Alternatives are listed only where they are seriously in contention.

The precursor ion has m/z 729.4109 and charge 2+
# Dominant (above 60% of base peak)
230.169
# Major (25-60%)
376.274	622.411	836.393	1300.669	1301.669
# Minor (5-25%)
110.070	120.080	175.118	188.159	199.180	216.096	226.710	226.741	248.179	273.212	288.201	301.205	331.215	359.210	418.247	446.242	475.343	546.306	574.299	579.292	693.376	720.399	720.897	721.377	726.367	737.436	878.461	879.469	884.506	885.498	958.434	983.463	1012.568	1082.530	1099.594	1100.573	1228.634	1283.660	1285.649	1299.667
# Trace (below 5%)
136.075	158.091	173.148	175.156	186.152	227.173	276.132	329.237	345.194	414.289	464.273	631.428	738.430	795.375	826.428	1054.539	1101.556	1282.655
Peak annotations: 376.27 [y1] | 475.34 [y2] | 622.41 [y3] | 737.44 [y4] | 884.51 [y5] | 1012.57 [y6] | 1099.59 [y7] | 359.21 [b1] | 446.24 [b2] | 574.30 [b3] | 721.38 [b4] | 836.39 [b5] | 983.46 [b6] | 1082.53 [b7] | 331.22 [a1] | 418.25 [a2] | 546.31 [a3] | 693.38 [a4] | 1054.54 [a7] | 720.40 [parent-H2O 2+] | 720.90 [parent-NH3 2+] | 216.10 [int. SQ] | 276.13 [int. QF] | 120.08 [imm(F)] | 230.17 [cleaved tag] | 738.43 [y4 13C] | 885.50 [y5 13C]
Possible identities:
#1 (tmt)-ESQFDFVK(tmt): 90%
Modifications: a TMT 6/10/11-plex tag on the N-terminus and a TMT 6/10/11-plex tag on K8
Calculated mass: 1456.7968 Da
Mass error: +7.2 ppm
Intensity explained: 58%
Residues the ladder does not order: none

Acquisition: In terms of species, the sample is from Arabidopsis thaliana. Digest: trypsin. The instrument in this experiment was Q Exactive; ions were fragmented by HCD.